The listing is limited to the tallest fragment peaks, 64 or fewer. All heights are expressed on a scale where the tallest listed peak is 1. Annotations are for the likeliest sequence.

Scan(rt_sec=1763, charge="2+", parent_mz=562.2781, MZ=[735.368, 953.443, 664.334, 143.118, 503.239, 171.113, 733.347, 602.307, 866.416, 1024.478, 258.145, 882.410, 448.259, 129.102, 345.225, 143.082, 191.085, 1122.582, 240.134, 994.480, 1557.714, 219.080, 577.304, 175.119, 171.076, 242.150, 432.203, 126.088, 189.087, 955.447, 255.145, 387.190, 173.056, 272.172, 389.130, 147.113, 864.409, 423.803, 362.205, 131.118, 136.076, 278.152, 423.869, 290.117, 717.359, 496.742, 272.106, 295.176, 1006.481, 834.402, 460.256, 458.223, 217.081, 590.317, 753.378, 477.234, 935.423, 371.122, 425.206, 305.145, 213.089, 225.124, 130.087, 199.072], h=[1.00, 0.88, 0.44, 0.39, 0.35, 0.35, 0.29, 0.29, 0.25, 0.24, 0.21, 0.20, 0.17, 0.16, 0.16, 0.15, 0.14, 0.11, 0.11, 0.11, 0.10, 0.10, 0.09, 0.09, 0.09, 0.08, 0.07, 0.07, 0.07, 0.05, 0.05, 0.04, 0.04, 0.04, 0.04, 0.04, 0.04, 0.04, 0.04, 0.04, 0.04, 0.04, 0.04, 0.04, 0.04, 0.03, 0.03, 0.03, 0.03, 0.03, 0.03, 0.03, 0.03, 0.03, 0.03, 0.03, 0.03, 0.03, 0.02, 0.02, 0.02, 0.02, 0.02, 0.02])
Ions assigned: 129.102 [y1-H2O] | 130.087 [y1-NH3] | 143.118 [a2] | 147.113 [y1] | 171.113 [b2] | 189.087 [int(SE-CO)] | 191.085 [int(SM-CO)] | 199.072 [int(SE-H2O)] | 217.081 [int(SE)] | 219.080 [int(SM)] | 240.134 [b3-H2O] | 258.145 [b3] | 272.106 [int(ASM-H2O)] | 278.152 [y2] | 290.117 [int(ASM)] | 387.190 [int(SEK(ac))] | 448.259 [y3] | 458.223 [int(ASEK(ac))] | 577.304 [y4] | 664.334 [y5] | 717.359 [y6-H2O] | 735.368 [y6] | 866.416 [y7] | 953.443 [y8] | 1024.478 [y9]
Best candidate: VASMASEK(ac)MK 90%
Mods: acetylation on K8
Molecular formula: C46H82N12O16S2
Calculated monoisotopic mass: 1122.5413 Da
Error: +0.3 ppm
Matched intensity: 62%
Backbone bonds with an ion: 9 of 9
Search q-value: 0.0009
Protein: Ovalbumin (SERPINB14, P01012)
Position in protein: 220-229
Measured neutral mass: 1122.542 Da
Order not fixed by the main ion series: none

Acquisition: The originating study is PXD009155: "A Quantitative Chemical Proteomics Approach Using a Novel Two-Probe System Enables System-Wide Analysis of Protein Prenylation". Organisms in this study: Homo sapiens and Mus musculus. The study develops two clickable isoprenoid analogues (YnF and YnGG) to enrich and quantify prenylated proteins in living cells by chemical proteomics. Designs include probe labelling with click chemistry and pull-down, inhibitor treatments such as the farnesyl transferase inhibitor Tipifarnib at several doses, and a Rep-1 knockout disease model for Choroideremia. The peptides come from proteins digested with trypsin. Instrument | Q Exactive.